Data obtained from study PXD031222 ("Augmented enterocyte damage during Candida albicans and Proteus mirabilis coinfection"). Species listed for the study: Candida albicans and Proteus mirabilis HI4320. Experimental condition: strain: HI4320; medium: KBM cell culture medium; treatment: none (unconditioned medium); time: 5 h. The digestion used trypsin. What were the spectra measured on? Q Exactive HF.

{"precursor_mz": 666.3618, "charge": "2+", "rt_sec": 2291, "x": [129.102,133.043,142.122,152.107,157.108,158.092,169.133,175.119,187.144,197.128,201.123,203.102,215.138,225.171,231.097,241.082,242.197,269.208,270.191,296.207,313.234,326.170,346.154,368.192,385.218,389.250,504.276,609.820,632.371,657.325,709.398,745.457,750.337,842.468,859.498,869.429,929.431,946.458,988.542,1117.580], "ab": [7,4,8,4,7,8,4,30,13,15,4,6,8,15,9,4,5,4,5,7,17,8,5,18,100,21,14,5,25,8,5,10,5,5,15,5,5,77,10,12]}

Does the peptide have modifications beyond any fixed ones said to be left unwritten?
Modifications to report: none.

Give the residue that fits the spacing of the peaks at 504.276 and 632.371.
Observed difference: 128.095. Matching residue: lysine (K). Residue mass: 128.095.

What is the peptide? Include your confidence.
LTEENIKDTLR
Match probability: 99%
Next best: none

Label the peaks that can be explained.
175.119 y1 +R
389.250 y3 +TL
504.276 y4 +D
632.371 y5 +K
745.457 y6 +I
859.498 y7 +N
988.542 y8 +E
1117.580 y9 +E
609.820 y10 2+ +T
215.138 b2 +LT
157.108 y1-H2O
158.092 y1-NH3
842.468 y7-NH3
197.128 b2-H2O
326.170 b3-H2O
187.144 a2
Looks chimeric with: RIDPVGAC[Carbamidomethyl]VGMR [z=2] - b2 270.191, b3 385.218, b7 709.398, y7 750.337, b8 869.429, y9 946.458